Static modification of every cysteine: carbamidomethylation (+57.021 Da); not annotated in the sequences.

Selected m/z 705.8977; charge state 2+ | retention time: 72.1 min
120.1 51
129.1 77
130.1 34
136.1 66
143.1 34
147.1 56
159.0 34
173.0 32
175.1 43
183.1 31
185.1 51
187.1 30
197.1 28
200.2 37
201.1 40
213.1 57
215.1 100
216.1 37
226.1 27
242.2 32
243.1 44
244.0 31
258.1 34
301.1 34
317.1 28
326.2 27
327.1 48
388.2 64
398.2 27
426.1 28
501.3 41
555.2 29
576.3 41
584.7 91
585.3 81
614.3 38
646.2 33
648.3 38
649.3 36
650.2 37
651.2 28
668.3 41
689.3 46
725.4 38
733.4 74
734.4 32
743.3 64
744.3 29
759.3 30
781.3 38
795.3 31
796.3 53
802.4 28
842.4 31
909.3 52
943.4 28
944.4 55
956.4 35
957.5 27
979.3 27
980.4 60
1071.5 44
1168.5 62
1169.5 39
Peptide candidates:
1) ELPDNVELILQK - 0.98
Modifications: none
Elemental formula: C63H107N15O21
Calculated monoisotopic mass: 1409.7766 Da
Mass error: +3.0 ppm
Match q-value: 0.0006
Taxon: Exaiptasia diaphana
Assigned peaks: 147.1 -> y1; 215.1 -> a2; 243.1 -> b2; 388.2 -> y3; 501.3 -> y4; 614.3 -> y5; 668.3 -> b6; 743.3 -> y6; 744.3 -> y6 isotope; 842.4 -> y7; 956.4 -> y8; 957.5 -> y8 isotope; 1071.5 -> y9; 1168.5 -> y10; 1169.5 -> y10 isotope

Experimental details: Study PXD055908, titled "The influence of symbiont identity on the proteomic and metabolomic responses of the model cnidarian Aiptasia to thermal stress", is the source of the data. Species of origin: Exaiptasia diaphana. Sample details: material: host tissue fraction (symbionts removed). enzyme=trypsin. For these measurements the instrument was Orbitrap Fusion Lumos and fragmentation was done by HCD. MS2 resolution: low (0.5 m/z tolerance).